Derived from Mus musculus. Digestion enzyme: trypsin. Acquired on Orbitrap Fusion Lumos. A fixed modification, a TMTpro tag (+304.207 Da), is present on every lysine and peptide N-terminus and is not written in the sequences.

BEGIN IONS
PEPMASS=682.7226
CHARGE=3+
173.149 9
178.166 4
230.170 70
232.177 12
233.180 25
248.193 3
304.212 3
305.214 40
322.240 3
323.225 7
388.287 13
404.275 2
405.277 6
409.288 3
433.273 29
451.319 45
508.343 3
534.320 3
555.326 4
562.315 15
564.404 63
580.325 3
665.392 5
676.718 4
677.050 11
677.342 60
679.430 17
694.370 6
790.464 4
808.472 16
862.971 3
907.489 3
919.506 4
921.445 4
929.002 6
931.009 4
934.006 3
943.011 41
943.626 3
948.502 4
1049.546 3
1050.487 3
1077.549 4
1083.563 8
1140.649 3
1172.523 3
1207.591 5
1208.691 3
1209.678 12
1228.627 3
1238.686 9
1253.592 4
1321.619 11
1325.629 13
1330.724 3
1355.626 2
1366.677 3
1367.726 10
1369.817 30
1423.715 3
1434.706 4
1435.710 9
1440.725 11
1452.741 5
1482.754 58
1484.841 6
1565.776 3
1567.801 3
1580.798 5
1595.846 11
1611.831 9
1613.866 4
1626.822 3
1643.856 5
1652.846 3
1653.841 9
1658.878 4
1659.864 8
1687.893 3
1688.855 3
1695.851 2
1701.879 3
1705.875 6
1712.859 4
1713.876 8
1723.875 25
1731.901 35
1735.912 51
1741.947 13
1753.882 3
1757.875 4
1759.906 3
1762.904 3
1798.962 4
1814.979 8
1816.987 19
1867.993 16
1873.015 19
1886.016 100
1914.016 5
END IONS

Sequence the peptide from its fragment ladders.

At charge 3+, a precursor m/z of 682.7226 gives a neutral mass of 2045.146 Da.

y ions, from the C-terminus, starting at water plus a proton (19.018):
y1 451.319: +432.301 = K(+304.21)
y2 564.404: +113.085 = L/I
y3 679.430: +115.026 = D
y4 808.472: +129.042 = E
y6 1369.817: +561.345 = possibly E + K(+304.21) (order not shown)
y7 1484.841: +115.024 = D
Going from the last y ion to the whole peptide (MH+): 561.31 = possibly A + W, or E + Q, after taking off the terminal +304.21 (order not shown)

For the b series, read from the N-terminus and start from a proton (1.007):
b1 433.273: +432.266 = Q with the terminal +304.21
b2 562.315: +129.042 = E
b3 677.342: +115.027 = D
b5 1238.686: +561.344 = possibly E + K(+304.21) (order not shown)
b6 1367.726: +129.040 = E
b7 1482.754: +115.028 = D
b8 1595.846: +113.092 = L/I
Step from the final b ion to the whole peptide (MH+ - H2O): 432.30 = K(+304.21)

Result: QED<gap 561.344>EDLK, incomplete where a mass is shown. Read L as L or I.

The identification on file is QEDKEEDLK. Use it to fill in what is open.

K(+304.21)E accounts for the 561.344 gap (calc. 561.345).
Its calculated mass is 2045.146 Da, and the precursor gives 2045.146.

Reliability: firm, 99%
Identified fragments: y1+ at 451.319, y2+ at 564.404, y3+ at 679.430, y4+ at 808.472, y6+ at 1369.817, y7+ at 1484.841, b1+ at 433.273, b2+ at 562.315, b3+ at 677.342, b4++ at 555.326, b5+ at 1238.686, b6+ at 1367.726, b7+ at 1482.754, b8+ at 1595.846, y4-H2O+ at 790.464, y5-H2O+ at 919.506, a1+ at 405.277, a2+ at 534.320, p-H2O+++ at 676.718, p-NH3+++ at 677.050, intact tag at 305.214